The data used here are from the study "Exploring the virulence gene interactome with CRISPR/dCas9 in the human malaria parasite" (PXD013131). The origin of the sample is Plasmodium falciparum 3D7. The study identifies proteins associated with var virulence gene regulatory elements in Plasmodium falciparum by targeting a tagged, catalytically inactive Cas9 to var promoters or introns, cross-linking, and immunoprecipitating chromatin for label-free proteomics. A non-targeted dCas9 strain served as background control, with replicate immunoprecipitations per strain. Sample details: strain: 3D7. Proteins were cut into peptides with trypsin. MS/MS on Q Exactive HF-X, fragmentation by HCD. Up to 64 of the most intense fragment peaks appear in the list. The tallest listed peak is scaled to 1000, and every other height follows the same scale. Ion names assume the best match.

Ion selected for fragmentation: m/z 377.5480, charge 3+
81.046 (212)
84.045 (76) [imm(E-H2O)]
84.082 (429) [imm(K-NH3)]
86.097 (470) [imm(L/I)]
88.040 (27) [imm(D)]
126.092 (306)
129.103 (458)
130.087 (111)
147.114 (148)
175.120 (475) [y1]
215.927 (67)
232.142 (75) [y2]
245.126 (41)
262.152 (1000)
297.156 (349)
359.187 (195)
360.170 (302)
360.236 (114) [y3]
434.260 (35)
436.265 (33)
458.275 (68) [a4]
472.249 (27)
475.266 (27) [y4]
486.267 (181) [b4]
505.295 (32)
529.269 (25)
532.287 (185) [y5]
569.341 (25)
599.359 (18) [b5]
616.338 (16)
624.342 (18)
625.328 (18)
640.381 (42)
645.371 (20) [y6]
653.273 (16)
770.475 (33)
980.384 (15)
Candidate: TREVLGDKGR (0.99)
Formula: C46H83N17O16
Matched intensity: 38%
Backbone bonds with an ion: 6 of 9
Taxon: Plasmodium falciparum